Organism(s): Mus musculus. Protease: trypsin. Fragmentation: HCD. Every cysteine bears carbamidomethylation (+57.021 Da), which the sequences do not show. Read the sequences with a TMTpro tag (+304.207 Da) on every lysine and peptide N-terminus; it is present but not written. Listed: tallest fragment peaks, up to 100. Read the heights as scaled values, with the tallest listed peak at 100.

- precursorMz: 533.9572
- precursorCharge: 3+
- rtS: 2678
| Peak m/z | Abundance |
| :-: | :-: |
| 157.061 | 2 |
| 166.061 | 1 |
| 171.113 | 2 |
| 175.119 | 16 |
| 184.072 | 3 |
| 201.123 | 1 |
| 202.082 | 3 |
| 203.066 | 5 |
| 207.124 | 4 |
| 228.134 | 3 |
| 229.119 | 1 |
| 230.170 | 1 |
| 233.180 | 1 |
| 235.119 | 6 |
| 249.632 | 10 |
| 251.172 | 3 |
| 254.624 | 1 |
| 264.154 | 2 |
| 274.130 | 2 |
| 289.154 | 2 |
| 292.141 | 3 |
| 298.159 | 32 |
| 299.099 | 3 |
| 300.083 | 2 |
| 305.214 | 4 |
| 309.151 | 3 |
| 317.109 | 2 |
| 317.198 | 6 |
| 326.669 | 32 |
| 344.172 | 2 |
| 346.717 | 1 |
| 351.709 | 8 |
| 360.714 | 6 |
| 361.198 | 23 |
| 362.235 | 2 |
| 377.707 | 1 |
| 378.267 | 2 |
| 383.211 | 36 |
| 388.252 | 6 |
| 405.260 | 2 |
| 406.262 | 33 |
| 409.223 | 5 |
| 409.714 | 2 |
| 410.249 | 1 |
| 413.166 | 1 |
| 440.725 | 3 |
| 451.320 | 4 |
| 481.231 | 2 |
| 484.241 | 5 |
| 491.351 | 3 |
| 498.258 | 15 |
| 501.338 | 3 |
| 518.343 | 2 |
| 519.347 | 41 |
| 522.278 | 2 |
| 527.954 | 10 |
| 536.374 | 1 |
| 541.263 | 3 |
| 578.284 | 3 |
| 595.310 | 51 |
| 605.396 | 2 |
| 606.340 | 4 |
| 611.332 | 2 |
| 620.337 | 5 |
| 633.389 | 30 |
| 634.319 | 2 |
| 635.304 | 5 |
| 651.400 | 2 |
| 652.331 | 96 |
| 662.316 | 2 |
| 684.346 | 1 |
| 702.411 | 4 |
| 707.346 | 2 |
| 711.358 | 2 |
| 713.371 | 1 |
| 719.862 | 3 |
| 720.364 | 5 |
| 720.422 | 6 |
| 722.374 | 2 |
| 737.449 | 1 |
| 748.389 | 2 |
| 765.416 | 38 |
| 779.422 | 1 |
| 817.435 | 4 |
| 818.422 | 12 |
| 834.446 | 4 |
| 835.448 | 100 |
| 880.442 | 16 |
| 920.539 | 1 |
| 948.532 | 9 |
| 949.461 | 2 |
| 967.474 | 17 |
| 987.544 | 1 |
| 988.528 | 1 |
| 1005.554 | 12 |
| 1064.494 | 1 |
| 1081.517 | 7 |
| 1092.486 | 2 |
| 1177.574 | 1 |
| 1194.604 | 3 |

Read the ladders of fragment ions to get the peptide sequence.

The 3+ precursor ion, m/z 533.9572, has neutral mass 1598.850 Da.

y series, reading in from the C-terminus, initial value water plus a proton (19.018):
y1 175.119: +156.101 = R
y2 361.198: +186.079 = W
y3 498.258: +137.060 = H
y4 595.310: +97.052 = P
y5 652.331: +57.021 = G
y6 765.416: +113.085 = L/I
y7 880.442: +115.026 = D
y8 967.474: +87.032 = S
y9 1081.517: +114.043 = N
y10 1194.604: +113.087 = L/I
The last y ion falls 405.25 short of MH+, which corresponds to T with the terminal +304.21

We read the b series from the N-terminus, starting from a proton (1.007):
b1 406.262: +405.255 = T with the terminal +304.21
b2 519.347: +113.085 = L/I
b3 633.389: +114.042 = N
b4 720.422: +87.033 = S
b5 835.448: +115.026 = D
b6 948.532: +113.084 = L/I
b7 1005.554: +57.022 = G

Matched to TLNSDLGPHWR, 1598.849 Da calc. Note that the steps do not separate L from I.

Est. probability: 0.99
Assignments: int(LG) = 171.113, y1 = 175.119, int(NS-H2O) = 184.072, int(DL-CO) = 201.123, int(NS) = 202.082, int(SD) = 203.066, int(PH-CO) = 207.124, int(LN) = 228.134, int(DL) = 229.119, int(PH) = 235.119, y3++ = 249.632, int(GPH) = 292.141, y4++ = 298.159, int(NSD-H2O) = 299.099, cleaved tag = 305.214, int(NSD) = 317.109, y5++ = 326.669, y2-NH3 = 344.172, y2 = 361.198, a1 = 378.267, y6++ = 383.211, b1 = 406.262, y7++ = 440.725, y3-NH3 = 481.231, y8++ = 484.241, a2 = 491.351, y3 = 498.258, b2-H2O = 501.338, b2 = 519.347, p-H2O+++ = 527.954, y9++ = 541.263, y4-NH3 = 578.284, y4 = 595.310, a3 = 605.396, b9-H2O++ = 611.332, b9++ = 620.337, b3 = 633.389, y5-NH3 = 635.304, y5 = 652.331, b4-H2O = 702.411, b10++ = 713.371, b4 = 720.422, y6-NH3 = 748.389, y6 = 765.416, b5-H2O = 817.435, b5-NH3 = 818.422, b5 = 835.448, y7 = 880.442, a6 = 920.539, b6 = 948.532, y8-H2O = 949.461, y8 = 967.474, b7-H2O = 987.544, b7-NH3 = 988.528, b7 = 1005.554, y9-NH3 = 1064.494, y9 = 1081.517, y10-NH3 = 1177.574, y10 = 1194.604